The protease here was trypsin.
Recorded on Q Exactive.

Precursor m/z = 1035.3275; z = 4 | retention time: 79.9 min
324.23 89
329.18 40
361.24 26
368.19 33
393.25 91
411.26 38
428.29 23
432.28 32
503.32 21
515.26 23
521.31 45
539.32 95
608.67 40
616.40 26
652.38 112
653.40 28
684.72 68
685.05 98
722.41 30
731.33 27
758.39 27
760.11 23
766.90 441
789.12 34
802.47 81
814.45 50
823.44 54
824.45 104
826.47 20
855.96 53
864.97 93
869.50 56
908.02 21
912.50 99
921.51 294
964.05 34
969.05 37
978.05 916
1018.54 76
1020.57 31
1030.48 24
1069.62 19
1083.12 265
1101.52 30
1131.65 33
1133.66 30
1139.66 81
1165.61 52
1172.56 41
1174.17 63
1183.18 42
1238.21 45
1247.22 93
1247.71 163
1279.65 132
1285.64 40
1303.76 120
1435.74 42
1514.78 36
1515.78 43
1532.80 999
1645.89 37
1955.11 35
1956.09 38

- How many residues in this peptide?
  A total of 40 residues.

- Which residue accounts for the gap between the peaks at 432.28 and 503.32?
  The two peaks differ by 71.04; this matches alanine (A), residue mass 71.04.

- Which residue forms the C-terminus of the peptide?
  Lysine [K].

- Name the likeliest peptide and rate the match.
  KPQEIEVPVIGGHSGVTILPLLSQIPGVNFTDGELAALTK, probability 0.99

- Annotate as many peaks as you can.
  ILP internal at 324.23 | LSQ internal at 329.18 | y3 at 361.24 | PGVN internal at 368.19 | PLLS internal at 411.26 | y4 at 432.28 | y5 at 503.32 | PGVNF internal at 515.26 | PLLSQ internal at 539.32 | y6 at 616.40 | b19^3 at 652.38 | b20^3 at 684.72 | b20^3 isotope at 685.05 | b21^3 at 722.41 | y15-NH3^2 at 758.39 | b22^3 at 760.11 | y15^2 at 766.90 | b23^3 at 789.12 | y8 at 802.47 | b16^2 at 814.45 | y16^2 at 823.44 | b7 at 824.45 | b17-H2O^2 at 855.96 | b17^2 at 864.97 | b25^3 at 869.50 | b18-H2O^2 at 912.50 | b8 at 921.51 | b19-H2O^2 at 969.05 | b19^2 at 978.05 | y10 at 1018.54 | b9 at 1020.57 | b21^2 at 1083.12 | b10 at 1133.66 | b22^2 at 1139.66 | y11 at 1165.61 | b23-H2O^2 at 1174.17 | b23^2 at 1183.18 | b24-H2O^2 at 1238.21 | b24^2 at 1247.22 | b12 at 1247.71 | y12 at 1279.65 | b25^2 at 1303.76 | y14 at 1435.74 | y15-H2O at 1514.78 | y15-NH3 at 1515.78 | y15 at 1532.80 | y16 at 1645.89 | b19 at 1955.11 | b19 isotope at 1956.09

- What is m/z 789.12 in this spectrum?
  m/z 789.12 corresponds to b23^3, i.e. the first 23 residues (KPQEIEVPVIGGHSGVTILPLLS), charge 3+.

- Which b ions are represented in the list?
  b7, b8, b9, b10, b12, b16, b17, b19, b20, b21, b22, b23, b24 and b25.

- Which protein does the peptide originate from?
  Malate dehydrogenase (mdh, Q7MYW9), residues 165 to 204.

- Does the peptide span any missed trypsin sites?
  The peptide contains none.